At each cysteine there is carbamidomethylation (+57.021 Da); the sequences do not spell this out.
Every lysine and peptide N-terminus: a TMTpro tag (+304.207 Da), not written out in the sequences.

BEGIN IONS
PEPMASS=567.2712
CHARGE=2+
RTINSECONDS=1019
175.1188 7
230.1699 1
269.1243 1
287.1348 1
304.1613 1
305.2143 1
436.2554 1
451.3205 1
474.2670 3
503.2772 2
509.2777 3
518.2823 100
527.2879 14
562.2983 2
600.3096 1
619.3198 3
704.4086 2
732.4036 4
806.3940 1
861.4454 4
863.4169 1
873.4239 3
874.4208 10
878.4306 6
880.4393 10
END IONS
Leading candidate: MGS(+79.97)GIER
P(correct): 99%
PTMs: phosphorylation on S3
Cleavages seen: 4 of 6
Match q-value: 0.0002
Protein: Heterogeneous nuclear ribonucleoprotein M (HNRNPM, P52272)
Residues: 450-456
Observed mass: 1132.528 Da
Explained peaks: 175.1188 -> y(1); 287.1348 -> y(2)-NH3; 304.1613 -> y(2); 305.2143 -> tag ion; 436.2554 -> b(1); 474.2670 -> y(4); 518.2823 -> precursor-H3PO4^2; 562.2983 -> b(3)-H3PO4; 600.3096 -> y(6)-H3PO4; 619.3198 -> b(4)-H3PO4; 732.4036 -> b(5)-H3PO4; 861.4454 -> b(6)-H3PO4

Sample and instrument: The sample is from Homo sapiens. The study examines the dependency of acute leukemia cells on noncanonical PI3Kγ signaling, including PAK1 as a substrate, and the effects of the PI3Kγ inhibitor eganelisib. These runs are two injections of one TMTpro-18plex multiplexed phosphopeptide-enriched sample, so the conditions are mixed within each run. The sample: extract: phosphopeptide enrichment (Fe-NTA). The digest was prepared with trypsin. Which instrument and fragmentation? Orbitrap Fusion Lumos and HCD.